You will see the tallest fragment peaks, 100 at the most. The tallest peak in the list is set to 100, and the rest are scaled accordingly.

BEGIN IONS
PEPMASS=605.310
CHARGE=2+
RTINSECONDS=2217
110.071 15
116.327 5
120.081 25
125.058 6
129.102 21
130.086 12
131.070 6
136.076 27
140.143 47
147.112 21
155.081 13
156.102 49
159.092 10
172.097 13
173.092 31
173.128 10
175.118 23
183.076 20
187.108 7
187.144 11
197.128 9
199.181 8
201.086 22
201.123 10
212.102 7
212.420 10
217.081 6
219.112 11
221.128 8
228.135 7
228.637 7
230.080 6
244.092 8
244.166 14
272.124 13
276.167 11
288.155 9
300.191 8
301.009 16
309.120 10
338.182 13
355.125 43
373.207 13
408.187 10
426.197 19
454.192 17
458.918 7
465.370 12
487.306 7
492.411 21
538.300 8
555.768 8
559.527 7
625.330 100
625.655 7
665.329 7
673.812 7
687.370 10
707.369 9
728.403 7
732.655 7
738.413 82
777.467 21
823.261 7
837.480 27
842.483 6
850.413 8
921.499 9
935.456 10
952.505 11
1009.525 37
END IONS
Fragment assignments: 175.12: y1 +R, 338.18: y2 +Y, 538.30: y3 +K(lac), 625.33: y4 +S, 738.41: y5 +I, 837.48: y6 +V, 952.51: y7 +D, 1009.53: y8 +G, 201.09: b2 +EA, 183.08: b2-18, 355.13: b4-18, 454.19: b5-18, 173.09: a2, 173.13: IS-28 internal, 201.12: IS internal, 244.09: AGD internal, 272.12: GDV internal, 288.16: SK(lac) internal, 300.19: VIS internal, 136.08: imm(Y)
First choice: EAGDVISK(lac)YR
Certainty: 90%
Could also be: nothing close
Modified residues: lactylation on K8
Elemental formula: C52H84N14O19
Calculated mass: 1208.6037 Da
Bond coverage: 8 of 9
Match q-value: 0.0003
Neutral mass: 1208.605 Da
Residues whose order the peaks leave open: E1-A2

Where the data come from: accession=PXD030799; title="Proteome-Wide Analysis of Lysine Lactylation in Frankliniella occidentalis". Species of origin: Frankliniella sp. BIOUG14947-G11. Survey of lysine lactylation across the proteome of the western flower thrips, a vector of plant viruses. Whole thrips proteins were digested and lactylated peptides were enriched with an anti-lactyllysine antibody; there are no experimental groups. Conditions of this sample: material: whole insect; extract: anti-lactyllysine immunoaffinity enrichment. Digestion enzyme: trypsin. Instrument = Q Exactive HF; fragmentation = HCD.